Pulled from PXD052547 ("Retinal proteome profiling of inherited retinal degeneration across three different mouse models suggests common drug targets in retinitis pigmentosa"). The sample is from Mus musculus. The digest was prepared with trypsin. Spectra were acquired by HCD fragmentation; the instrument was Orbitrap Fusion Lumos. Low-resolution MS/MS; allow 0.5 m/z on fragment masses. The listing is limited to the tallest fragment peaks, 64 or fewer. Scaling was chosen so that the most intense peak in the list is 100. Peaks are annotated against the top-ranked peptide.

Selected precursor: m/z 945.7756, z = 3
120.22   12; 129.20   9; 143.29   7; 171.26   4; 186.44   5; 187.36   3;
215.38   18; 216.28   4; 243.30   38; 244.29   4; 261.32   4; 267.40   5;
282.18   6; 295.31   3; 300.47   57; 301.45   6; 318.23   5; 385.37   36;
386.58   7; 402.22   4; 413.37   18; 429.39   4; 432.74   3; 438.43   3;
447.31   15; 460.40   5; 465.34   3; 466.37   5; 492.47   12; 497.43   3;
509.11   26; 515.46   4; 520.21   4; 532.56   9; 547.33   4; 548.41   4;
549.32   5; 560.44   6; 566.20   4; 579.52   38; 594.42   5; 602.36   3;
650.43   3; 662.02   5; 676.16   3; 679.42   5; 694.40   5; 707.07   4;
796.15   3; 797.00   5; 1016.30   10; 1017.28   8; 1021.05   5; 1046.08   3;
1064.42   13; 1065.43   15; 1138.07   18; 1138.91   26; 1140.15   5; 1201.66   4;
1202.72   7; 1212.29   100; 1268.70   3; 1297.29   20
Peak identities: y4 at 492.47, y5 +S at 579.52, y6 +D at 694.40, y8++ +PQ at 460.40, y9++ +P at 509.11, y11 +GK at 1201.66, y18++ at 1021.05, y19++ +S at 1064.42, y20++ +F at 1138.07, b2 +LE at 243.30, b3 +G at 300.47, b4 +I at 413.37, b5 +F at 560.44, a4 at 385.37, a5 at 532.56, a2 or y2-NH3 at 215.38, F immonium at 120.22
Match: LEGIFFSC[Carbamidomethyl]STEFNTGKPPQDSPYGR at M+1, likely, 80%
Measured neutral mass: 2834.305 Da (M+1 peak)